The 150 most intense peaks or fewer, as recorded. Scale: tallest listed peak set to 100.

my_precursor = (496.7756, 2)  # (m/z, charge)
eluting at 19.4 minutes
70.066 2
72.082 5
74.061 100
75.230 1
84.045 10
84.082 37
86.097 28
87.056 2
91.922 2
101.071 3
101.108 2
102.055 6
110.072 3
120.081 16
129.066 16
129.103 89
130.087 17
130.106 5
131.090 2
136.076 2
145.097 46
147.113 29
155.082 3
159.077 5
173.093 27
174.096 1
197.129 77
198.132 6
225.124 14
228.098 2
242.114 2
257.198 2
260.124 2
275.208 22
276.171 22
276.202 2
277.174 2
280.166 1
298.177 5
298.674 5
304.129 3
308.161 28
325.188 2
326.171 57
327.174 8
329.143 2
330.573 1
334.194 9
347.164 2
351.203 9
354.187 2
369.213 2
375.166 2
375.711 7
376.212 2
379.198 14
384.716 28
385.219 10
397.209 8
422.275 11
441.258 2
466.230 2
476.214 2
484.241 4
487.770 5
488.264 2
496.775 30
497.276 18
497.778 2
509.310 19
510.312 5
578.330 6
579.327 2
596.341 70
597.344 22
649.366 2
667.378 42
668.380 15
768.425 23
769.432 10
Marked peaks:
147.113  y1
275.208  y2
422.275  y3
509.310  y4
596.341  y5
298.674  y5++
667.378  y6
334.194  y6++
768.425  y7
384.716  y7++
441.258  y8++
225.124  b2
326.171  b3
397.209  b4
484.241  b5
129.103  y1-H2O
130.087  y1-NH3
257.198  y2-H2O
578.330  y5-H2O
649.366  y6-H2O
325.188  y6-H2O++
375.711  y7-H2O++
308.161  b3-H2O
379.198  b4-H2O
466.230  b5-H2O
84.045  a1
197.129  a2
298.177  a3
369.213  a4
487.770  precursor-H2O++
488.264  precursor-NH3++
496.775  precursor++
145.097  int. TA-CO
155.082  int. TA-H2O
159.077  int. AS
173.093  int. TA
242.114  int. TAS-H2O
260.124  int. TAS
276.171  int. FK
74.061  T immonium
84.082  K-NH3 immonium
86.097  L/I immonium
101.071  Q immonium
101.108  K immonium
120.081  F immonium
130.106  y1-H2O M+1
131.090  y1-NH3 M+1
174.096  int. TA M+1
198.132  a2 M+1
277.174  int. FK M+1
327.174  b3 M+1
376.212  y7-H2O++ M+1
385.219  y7++ M+1
497.276  precursor++ M+1
497.778  precursor++ M+2
510.312  y4 M+1
597.344  y5 M+1
668.380  y6 M+1
769.432  y7 M+1
Candidates, best first:
* (pyro)-QITASSFKK (very high, 99%)
Mods: cyclisation to pyroglutamate on the N-terminus
Molecular formula: C45H73N11O14
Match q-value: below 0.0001
Protein match: Coagulation factor V (F5, O88783)
Residues: 2040-2048
Species: Mus musculus
Measured neutral mass: 991.537 Da
Stretches of unproven order: none

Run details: The sample derives from Mus musculus. The sample was digested using trypsin. Acquisition was done on Q Exactive.